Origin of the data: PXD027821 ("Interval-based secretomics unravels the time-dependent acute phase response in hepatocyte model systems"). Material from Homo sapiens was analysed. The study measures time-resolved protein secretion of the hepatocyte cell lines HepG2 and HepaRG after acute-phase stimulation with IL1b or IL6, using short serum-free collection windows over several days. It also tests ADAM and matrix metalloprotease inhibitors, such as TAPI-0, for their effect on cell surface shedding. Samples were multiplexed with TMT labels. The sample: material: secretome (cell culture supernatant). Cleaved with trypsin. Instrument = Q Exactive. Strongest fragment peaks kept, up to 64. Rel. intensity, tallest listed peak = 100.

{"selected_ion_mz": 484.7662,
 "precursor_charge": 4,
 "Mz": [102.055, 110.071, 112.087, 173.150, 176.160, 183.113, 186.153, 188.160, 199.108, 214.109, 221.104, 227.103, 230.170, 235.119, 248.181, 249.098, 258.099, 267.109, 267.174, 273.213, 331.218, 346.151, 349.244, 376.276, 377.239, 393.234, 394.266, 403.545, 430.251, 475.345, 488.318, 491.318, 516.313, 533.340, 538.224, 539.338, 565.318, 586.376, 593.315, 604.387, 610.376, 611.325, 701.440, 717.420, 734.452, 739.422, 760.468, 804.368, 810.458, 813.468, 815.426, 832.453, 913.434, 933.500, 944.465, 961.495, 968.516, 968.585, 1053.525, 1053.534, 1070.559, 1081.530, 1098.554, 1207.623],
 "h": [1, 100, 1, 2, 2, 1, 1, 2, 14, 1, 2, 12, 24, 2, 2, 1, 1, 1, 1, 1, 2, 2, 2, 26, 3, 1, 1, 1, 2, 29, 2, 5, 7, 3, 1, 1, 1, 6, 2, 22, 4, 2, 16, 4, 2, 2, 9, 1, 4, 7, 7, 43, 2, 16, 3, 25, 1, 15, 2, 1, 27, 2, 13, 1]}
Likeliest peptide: [TMT6plex]-FRPSDEHHPEVK[TMT6plex] (prob. 99%)
Chemical formula: C81[13C]8H136N22[15N]2O24
Calculated mass: 1935.0368 Da
Precursor error: -0.6 ppm
Backbone bonds with an ion: 10 of 11
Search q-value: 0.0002
Precursor neutral mass: 1935.036 Da
Residues the ladder does not order: P3-S4
Peak labels: 376.276 (y1) | 475.345 (y2) | 604.387 (y3) | 701.440 (y4) | 377.239 (b1) | 533.340 (b2) | 267.174 (b2^2+) | 717.420 (b4) | 832.453 (b5) | 961.495 (b6) | 1098.554 (b7) | 586.376 (y3-H2O) | 516.313 (b2-NH3) | 815.426 (b5-NH3) | 944.465 (b6-NH3) | 1081.530 (b7-NH3) | 349.244 (a1) | 933.500 (a6) | 1070.559 (a7) | 199.108 (PE-CO internal) | 227.103 (PE internal) | 235.119 (HP internal) | 249.098 (EH-H2O internal) | 267.109 (EH internal) | 102.055 (immonium E) | 110.071 (immonium H) | 112.087 (immonium R-NH3) | 230.170 (tag ion)